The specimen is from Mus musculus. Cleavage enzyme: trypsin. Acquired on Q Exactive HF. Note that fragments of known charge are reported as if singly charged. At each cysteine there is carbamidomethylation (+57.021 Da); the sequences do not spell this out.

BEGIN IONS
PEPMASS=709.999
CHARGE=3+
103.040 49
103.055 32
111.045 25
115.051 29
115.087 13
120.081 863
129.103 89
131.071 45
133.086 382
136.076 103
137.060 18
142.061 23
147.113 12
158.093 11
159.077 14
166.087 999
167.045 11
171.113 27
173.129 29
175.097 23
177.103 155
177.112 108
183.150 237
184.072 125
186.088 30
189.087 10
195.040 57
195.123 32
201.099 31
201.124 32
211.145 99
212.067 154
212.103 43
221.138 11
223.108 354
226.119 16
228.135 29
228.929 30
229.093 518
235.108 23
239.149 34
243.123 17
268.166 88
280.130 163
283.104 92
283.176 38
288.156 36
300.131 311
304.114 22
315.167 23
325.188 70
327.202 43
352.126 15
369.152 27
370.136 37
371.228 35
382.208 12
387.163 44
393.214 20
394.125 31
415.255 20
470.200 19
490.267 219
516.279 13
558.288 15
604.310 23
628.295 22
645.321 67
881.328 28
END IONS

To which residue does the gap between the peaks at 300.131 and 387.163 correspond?
Gap 87.032: serine (S), residue mass 87.032.

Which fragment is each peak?
y1 at 166.087, y2 at 223.108, y3 at 280.130, y4 at 393.214, y5 at 490.267, y6 at 604.310, b2 at 229.093, b3 at 300.131, b4 at 387.163, b8 at 881.328, b2-NH3 at 212.067, b3-NH3 at 283.104, b4-H2O at 369.152, b4-NH3 at 370.136, b5-H2O at 470.200, a2 at 201.099, int GG at 115.051, int NA-CO at 158.093, int AS at 159.077, int LG at 171.113, int LS-CO at 173.129, int PL-CO at 183.150, int NA at 186.088, int ST at 189.087, int LS at 201.124, int PL at 211.145, int NP at 212.103, int IN at 228.135, int PLG at 268.166, int STD at 304.114, int SIN at 315.167, int INP at 325.188, int NPLG at 382.208, int DYD at 394.125, imm(F) at 120.081, imm(Y) at 136.076

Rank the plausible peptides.
NNASTDYDLSDKSINPLGGF
Confidence in the match: confident, 99%
Close rivals: nothing close

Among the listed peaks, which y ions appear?
y1, y2, y3, y4, y5 and y6.

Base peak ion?
That peak, m/z 166.087, is y1: the last residue (F), charge 1+.